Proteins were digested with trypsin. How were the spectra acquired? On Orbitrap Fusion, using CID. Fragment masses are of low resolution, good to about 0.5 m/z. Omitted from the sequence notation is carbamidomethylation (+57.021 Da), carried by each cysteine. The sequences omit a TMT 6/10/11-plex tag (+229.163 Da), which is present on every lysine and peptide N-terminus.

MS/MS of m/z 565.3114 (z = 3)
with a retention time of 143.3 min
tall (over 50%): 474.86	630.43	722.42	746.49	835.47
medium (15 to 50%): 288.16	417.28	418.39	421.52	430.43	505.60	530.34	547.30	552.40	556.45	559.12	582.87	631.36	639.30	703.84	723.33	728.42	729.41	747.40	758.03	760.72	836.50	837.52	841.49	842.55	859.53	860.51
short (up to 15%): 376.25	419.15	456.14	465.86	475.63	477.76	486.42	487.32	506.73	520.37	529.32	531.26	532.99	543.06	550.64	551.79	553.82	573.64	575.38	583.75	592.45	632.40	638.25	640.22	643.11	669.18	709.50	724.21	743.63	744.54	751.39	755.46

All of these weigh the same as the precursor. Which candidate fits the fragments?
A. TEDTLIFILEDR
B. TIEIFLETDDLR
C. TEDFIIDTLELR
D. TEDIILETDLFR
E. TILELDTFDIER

(C)
The b and y ion matches total 2 for A, 2 for B, 11 for C, 2 for D and 1 for E.

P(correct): 99%
Interpreted peaks:
288.16  y2
417.28  y3
530.34  y4
631.36  y5
746.49  y6
859.53  y7
430.43  y7^2
575.38  b3
722.42  b4
835.47  b5
474.86  b6^2
582.87  b8^2
639.30  b9^2
703.84  b10^2
760.72  b11^2
465.86  b6-H2O^2
630.43  b9-H2O^2
751.39  b11-H2O^2
547.30  a3
531.26  y4 iso1
632.40  y5 iso1
723.33  b4 iso1
747.40  y6 iso1
836.50  b5 iso1
860.51  y7 iso1